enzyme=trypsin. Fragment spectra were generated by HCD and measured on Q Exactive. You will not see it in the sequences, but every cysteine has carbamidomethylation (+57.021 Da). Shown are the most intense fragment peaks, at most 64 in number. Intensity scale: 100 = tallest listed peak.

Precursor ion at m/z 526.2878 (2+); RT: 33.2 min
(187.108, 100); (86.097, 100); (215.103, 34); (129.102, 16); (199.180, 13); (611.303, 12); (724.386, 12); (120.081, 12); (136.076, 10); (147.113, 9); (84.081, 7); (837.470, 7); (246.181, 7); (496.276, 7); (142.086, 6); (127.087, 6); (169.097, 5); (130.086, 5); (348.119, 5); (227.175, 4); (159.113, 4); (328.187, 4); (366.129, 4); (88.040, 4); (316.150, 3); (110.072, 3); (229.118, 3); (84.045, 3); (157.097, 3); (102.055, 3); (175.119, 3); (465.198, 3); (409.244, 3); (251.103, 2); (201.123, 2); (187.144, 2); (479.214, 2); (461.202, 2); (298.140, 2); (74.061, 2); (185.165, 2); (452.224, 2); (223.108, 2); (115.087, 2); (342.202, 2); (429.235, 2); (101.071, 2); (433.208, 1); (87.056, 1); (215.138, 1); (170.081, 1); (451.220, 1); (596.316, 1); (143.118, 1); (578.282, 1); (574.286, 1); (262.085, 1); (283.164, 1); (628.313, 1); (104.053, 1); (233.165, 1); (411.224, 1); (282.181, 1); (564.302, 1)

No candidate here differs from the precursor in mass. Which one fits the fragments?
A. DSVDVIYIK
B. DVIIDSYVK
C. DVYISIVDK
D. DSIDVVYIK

Choice B, DVIIDSYVK.

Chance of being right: 99%
What each peak is: Imm-K-NH3 84.081 | Imm-L/I 86.097 | a1+ 88.040 | y1-H2O+ 129.102 | y1-NH3+ 130.086 | Imm-Y 136.076 | y1+ 147.113 | a2+ 187.108 | internal II-CO 199.180 | internal ID-CO 201.123 | b2+ 215.103 | internal SY-CO 223.108 | internal II 227.175 | internal ID 229.118 | y2+ 246.181 | internal SY 251.103 | internal IDS-H2O 298.140 | internal IDS 316.150 | b3+ 328.187 | internal IID 342.202 | internal DSY-H2O 348.119 | internal DSY 366.129 | y3+ 409.244 | internal IIDS 429.235 | internal DSYV 465.198 | internal IDSY 479.214 | y4+ 496.276 | y5+ 611.303 | y6+ 724.386 | y7+ 837.470